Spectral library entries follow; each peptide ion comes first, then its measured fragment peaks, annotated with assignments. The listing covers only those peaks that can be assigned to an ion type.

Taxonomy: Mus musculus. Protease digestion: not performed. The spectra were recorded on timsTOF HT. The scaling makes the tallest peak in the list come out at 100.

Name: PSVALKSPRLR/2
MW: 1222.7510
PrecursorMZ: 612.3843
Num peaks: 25
242.189 7 int(LK)
256.169 8 a3
284.157 8 b3
355.203 40 b4
378.747 14 y6 2+
450.268 12 b5-H2O
468.284 10 b5
470.806 16 y8 2+
524.326 13 y4-NH3
541.362 3 y4
554.852 6 y10-H2O 2+
563.860 48 y10 2+
603.378 33 prec-H2O 2+
603.872 100 prec-NH3 2+
628.390 35 y5
683.411 8 b7
739.466 11 y6-NH3
756.479 16 y6
852.549 5 y7-NH3
869.563 15 y7
923.586 38 y8-NH3
936.560 9 b9
940.610 7 y8
1021.658 6 y9-H2O
1049.636 22 b10
Match probability: 99%

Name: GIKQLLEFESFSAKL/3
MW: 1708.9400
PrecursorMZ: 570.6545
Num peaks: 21
331.237 15 y3
390.204 10 int(LEF)
400.256 10 y4-H2O
418.271 12 y4
427.265 15 b4
464.740 47 y8 2+
483.332 22 int(IKQL)
493.195 13 int(EFES)
523.322 11 b5-NH3
540.351 51 b5
573.314 17 b10 2+
637.839 21 b11-H2O 2+
652.368 100 y6
653.435 66 b6
764.396 10 y7-NH3
770.437 26 y13 2+
781.416 35 y7
782.479 61 b7
929.544 19 b8
1039.508 12 y9-H2O
1128.609 13 b10-NH3
Match probability: 99%

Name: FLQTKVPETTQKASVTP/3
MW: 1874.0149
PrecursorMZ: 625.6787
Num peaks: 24
217.121 23 y2
233.161 20 a2
389.221 25 b3
429.250 22 int(TQKA)
457.280 22 int(QTKV)
490.268 81 b4
522.790 21 b9 2+
618.363 20 b5
619.678 21 prec-H2O 3+
620.002 35 prec-NH3 3+
699.414 31 b6-H2O
717.434 100 b6
736.919 30 b13 2+
771.420 78 b14-H2O 2+
780.422 60 b14 2+
807.934 25 y15 2+
813.453 24 y8-H2O
829.968 20 b15 2+
831.470 32 y8
871.962 22 b16-NH3 2+
880.486 86 b16 2+
915.491 26 y9-NH3
943.534 29 b8
1043.539 68 y10-H2O
Match probability: 99%

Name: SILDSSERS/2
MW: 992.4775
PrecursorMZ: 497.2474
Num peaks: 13
262.156 2 y2
314.209 3 b3
388.186 1 y7-H2O 2+
391.189 1 y3
397.193 2 y7 2+
429.238 1 b4
478.227 8 y4
547.250 1 y5-H2O
565.259 38 y5
662.271 4 y6-H2O
680.284 71 y6
775.357 4 y7-H2O
793.370 100 y7
Match probability: 99%

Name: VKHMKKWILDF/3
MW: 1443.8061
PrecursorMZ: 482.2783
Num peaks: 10
281.114 25 y2
365.230 5 b3
460.772 7 b7-H2O 2+
507.283 12 y4
526.317 25 b8 2+
582.859 41 b9 2+
609.332 27 y9 2+
640.371 100 b10 2+
673.377 18 y10 2+
693.357 7 y5
Match probability: 99%